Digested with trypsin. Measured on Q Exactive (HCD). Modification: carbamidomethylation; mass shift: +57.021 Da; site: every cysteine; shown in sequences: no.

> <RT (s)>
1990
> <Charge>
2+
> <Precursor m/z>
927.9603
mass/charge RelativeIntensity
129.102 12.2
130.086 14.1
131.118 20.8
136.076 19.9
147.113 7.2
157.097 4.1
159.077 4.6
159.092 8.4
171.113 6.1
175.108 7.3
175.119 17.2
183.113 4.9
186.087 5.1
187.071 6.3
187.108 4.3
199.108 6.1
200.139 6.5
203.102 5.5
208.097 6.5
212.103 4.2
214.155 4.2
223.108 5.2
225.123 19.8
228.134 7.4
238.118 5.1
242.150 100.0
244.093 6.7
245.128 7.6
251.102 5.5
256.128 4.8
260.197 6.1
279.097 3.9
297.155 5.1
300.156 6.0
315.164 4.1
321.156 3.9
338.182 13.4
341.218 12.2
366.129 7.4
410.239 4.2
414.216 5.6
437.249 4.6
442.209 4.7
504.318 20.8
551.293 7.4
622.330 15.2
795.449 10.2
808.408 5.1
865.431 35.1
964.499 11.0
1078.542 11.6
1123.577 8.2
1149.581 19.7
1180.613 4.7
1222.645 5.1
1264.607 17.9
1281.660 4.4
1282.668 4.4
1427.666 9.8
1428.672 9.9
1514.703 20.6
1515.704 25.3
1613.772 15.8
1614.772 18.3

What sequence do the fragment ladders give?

Precursor m/z 927.9603 at 2+ works out to 1853.906 Da neutral mass.

y fragments, read from the C-terminus, starting with one water and one proton (19.018):
y1 175.119: +156.101 = R
y2 338.182: +163.063 = Y
y3 437.249: +99.067 = V
y4 551.293: +114.044 = N
y5 622.330: +71.037 = A
y6 808.408: +186.078 = W
y7 865.431: +57.023 = G
y8 964.499: +99.068 = V
y9 1078.542: +114.043 = N
y10 1149.581: +71.039 = A
y11 1264.607: +115.026 = D
y12 1427.666: +163.059 = Y
y13 1514.703: +87.037 = S
y14 1613.772: +99.069 = V
From the last y ion up to MH+: 241.14 = a gap that could be L/I + Q

b series, N-terminal end first, starting from the mass of a proton (1.007):
b2 242.150: +241.143 = a gap that could be L/I + Q
b3 341.218: +99.068 = V

Partial sequence: [241.143 Da]VSYDANVGWANVYR.

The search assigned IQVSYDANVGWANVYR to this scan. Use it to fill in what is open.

- IQ: calculated 241.143, observed 241.143
Peptide mass: 1853.906 Da (calculated).

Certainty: 99%
Peaks accounted for: {"y1": 175.119, "y2": 338.182, "y3": 437.249, "y4": 551.293, "y5": 622.330, "y6": 808.408, "y7": 865.431, "y8": 964.499, "y9": 1078.542, "y10": 1149.581, "y11": 1264.607, "y12": 1427.666, "y13": 1514.703, "y14": 1613.772, "b2": 242.150, "b3": 341.218, "y2-NH3": 321.156, "b2-NH3": 225.123, "b4-H2O": 410.239, "a2": 214.155, "VG-CO internal": 129.102, "VG internal": 157.097, "DA-CO internal": 159.077, "AN internal": 186.087, "DA internal": 187.071, "VS internal": 187.108, "QV-CO internal": 200.139, "SY-CO internal": 223.108, "QV internal": 228.134, "SY internal": 251.102, "YD internal": 279.097, "QVS-H2O internal": 297.155, "QVS internal": 315.164, "SYD internal": 366.129, "VGWA internal": 414.216, "Y immonium": 136.076, "W immonium": 159.092, "y12 M+1": 1428.672, "y13 M+1": 1515.704, "y14 M+1": 1614.772}